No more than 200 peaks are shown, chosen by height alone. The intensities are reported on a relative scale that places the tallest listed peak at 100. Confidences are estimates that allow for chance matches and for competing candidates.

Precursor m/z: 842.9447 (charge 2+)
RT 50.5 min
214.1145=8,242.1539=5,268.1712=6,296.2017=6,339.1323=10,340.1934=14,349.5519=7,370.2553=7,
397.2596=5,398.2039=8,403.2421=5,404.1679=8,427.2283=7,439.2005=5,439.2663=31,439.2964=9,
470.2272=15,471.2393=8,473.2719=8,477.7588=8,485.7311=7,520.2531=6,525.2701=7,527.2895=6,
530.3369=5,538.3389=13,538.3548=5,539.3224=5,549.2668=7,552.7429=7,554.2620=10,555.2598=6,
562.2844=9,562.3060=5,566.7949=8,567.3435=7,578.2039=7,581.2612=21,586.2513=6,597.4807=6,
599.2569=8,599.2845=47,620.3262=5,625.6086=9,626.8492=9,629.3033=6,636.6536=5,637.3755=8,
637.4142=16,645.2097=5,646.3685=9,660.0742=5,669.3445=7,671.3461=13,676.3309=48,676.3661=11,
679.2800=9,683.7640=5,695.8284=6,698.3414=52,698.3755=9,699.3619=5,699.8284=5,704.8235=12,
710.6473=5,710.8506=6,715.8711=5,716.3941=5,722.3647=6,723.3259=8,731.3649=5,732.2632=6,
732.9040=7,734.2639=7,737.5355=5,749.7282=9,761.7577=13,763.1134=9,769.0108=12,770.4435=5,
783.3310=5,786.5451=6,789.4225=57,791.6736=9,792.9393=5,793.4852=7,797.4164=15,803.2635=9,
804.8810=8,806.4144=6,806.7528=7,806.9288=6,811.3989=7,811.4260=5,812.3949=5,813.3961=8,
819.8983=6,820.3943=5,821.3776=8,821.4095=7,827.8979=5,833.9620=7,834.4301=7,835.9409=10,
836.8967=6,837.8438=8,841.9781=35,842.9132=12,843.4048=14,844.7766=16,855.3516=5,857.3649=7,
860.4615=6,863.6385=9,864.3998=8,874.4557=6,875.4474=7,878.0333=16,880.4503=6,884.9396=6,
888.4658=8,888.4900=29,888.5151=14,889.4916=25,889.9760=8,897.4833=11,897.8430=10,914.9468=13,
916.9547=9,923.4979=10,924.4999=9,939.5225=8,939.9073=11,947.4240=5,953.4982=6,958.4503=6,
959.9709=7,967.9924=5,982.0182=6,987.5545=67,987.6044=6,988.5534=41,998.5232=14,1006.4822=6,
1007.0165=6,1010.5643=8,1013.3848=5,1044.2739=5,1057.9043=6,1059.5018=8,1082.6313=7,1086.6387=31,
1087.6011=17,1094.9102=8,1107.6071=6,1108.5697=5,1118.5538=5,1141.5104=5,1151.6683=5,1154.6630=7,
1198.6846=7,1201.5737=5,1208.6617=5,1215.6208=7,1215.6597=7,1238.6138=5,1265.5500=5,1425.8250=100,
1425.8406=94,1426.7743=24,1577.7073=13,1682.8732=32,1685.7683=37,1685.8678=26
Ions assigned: y6 = 562.2844; y7 = 676.3309; y8 = 789.4225; y9 = 888.4900; y10 = 987.5545; y11 = 1086.6387; y12 = 1215.6597; y14 = 1425.8250; b4 = 470.2272; b5 = 599.2569; b6 = 698.3414; b7 = 797.4164; b11 = 1238.6138; b3-H2O = 339.1323; b5-H2O = 581.2612; parent-NH3^2 = 834.4301; y9+i = 889.4916; y10+i = 988.5534
Peptide matches: {"[+57.0215]-DSPLEVVVLNDSGGVK": 0.30, "D[+57.0215]SPLEVVVLNDSGGVK": 0.05, "other": 0.65}
These differ only in where the modification sits.
Measured neutral mass: 1683.875 Da

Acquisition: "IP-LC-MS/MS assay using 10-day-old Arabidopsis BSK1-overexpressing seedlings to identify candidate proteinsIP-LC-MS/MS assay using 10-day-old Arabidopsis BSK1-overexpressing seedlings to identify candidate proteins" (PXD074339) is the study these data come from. The sample under study is from Arabidopsis thaliana. The sample: material: seedlings; time: 10 days; extract: anti-GFP immunoprecipitation. Proteins were subjected to digestion with trypsin. Fragmentation was carried out by CID, with timsTOF Pro as the instrument.